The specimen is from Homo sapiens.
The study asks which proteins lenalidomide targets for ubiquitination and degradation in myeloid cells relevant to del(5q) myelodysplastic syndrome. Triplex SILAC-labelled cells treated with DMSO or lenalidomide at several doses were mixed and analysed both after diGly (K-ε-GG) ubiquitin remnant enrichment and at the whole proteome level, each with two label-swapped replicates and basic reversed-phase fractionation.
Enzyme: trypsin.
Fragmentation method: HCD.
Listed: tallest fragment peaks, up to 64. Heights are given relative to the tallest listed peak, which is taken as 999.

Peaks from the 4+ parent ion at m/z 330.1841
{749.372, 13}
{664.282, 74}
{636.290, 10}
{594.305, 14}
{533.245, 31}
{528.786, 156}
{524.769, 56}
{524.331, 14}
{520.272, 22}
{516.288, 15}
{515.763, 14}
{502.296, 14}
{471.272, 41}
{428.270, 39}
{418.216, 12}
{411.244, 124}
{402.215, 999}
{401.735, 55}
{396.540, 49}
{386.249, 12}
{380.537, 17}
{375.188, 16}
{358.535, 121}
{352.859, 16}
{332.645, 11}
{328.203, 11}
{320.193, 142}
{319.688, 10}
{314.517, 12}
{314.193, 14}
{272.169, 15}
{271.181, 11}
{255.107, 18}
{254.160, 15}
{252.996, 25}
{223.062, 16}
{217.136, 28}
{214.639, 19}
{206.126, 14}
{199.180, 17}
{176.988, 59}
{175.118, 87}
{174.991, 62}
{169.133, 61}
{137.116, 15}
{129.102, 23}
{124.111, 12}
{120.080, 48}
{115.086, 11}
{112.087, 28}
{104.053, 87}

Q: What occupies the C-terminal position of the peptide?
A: The residue is arginine (R).

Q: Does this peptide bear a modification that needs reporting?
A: Negative.

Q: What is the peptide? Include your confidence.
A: IMDRFNLPRR
Probability: 99%

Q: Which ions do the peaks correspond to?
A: 104.053 M immonium, 112.087 R-NH3 immonium, 120.080 F immonium, 175.118 y1, 206.126 y3-NH3^2+, 214.639 y3^2+, 217.136 a2, 254.160 internal-PR, 271.181 y4^2+, 314.193 y2-NH3, 319.688 y5-NH3^2+, 320.193 y7^3+, 328.203 y5^2+, 358.535 y8^3+, 401.735 y6^2+, 402.215 y9^3+, 411.244 y3-NH3, 418.216 internal-RFN, 428.270 y3, 471.272 y7-NH3^2+, 524.331 y4-NH3, 528.786 y8-NH3^2+, 533.245 internal-DRFN, 594.305 y9-NH3^2+

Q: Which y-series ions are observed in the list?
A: y1, y3, y4, y5, y6, y7, y8 and y9.

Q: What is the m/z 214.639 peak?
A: Assignment for m/z 214.639: y3^2+, i.e. the last 3 residues (PRR), charge 2+.

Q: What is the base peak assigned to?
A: At m/z 402.215: y9^3+, corresponding to the last 9 residues (MDRFNLPRR), charge 3+.